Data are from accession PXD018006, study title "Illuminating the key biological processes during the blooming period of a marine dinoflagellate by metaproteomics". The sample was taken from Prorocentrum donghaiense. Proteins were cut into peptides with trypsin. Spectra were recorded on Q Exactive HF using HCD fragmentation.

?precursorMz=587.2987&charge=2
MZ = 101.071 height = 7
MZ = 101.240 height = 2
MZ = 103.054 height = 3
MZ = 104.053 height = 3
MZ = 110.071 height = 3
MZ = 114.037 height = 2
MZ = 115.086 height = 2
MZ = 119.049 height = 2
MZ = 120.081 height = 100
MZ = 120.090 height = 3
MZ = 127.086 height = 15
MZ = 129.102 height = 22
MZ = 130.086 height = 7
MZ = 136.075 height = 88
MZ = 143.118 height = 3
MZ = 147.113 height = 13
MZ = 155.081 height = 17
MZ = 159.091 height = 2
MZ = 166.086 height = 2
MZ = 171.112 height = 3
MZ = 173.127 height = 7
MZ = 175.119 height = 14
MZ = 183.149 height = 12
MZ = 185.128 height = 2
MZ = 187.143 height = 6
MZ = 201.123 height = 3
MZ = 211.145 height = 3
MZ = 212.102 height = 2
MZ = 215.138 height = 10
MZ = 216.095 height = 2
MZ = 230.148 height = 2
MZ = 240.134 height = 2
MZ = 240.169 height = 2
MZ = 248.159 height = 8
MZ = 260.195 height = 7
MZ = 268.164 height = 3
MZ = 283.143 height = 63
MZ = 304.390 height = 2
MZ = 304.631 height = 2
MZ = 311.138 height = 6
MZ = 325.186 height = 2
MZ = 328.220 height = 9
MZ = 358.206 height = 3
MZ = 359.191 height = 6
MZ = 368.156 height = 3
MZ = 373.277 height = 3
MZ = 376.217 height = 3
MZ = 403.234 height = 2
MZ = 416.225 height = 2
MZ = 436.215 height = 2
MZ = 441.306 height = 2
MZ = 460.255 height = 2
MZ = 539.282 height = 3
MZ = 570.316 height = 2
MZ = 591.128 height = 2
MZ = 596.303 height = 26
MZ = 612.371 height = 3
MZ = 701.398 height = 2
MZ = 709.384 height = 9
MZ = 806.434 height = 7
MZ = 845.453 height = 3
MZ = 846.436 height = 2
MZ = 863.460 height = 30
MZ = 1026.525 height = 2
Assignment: FYGPIGYQTK (firm)
Mods: none
Precursor error: -3.2 ppm
Matched intensity: 81%
Peak annotations:
- immonium F, 120.081
- immonium Y, 136.075
- a2, 283.143
- y8, 863.460
- y5, 596.303
- y1-H2O, 129.102
- int(GP), 155.081
- int(GP-CO), 127.086
- y1, 147.113
- int(PI-CO), 183.149
- y6, 709.384
- y2, 248.159
- y7, 806.434
- immonium Q, 101.071
- y1-NH3, 130.086
- b2, 311.138
- y3-NH3, 359.191
- y3-H2O, 358.206
- int(IG), 171.112
- b3, 368.156
- int(IG-CO), 143.118
- y3, 376.217
- int(GPI), 268.164
- y4, 539.282
- y8-H2O, 845.453
- int(PI), 211.145
- y2-H2O, 230.148
- y9, 1026.525
- int(GPIG), 325.186
- y8-NH3, 846.436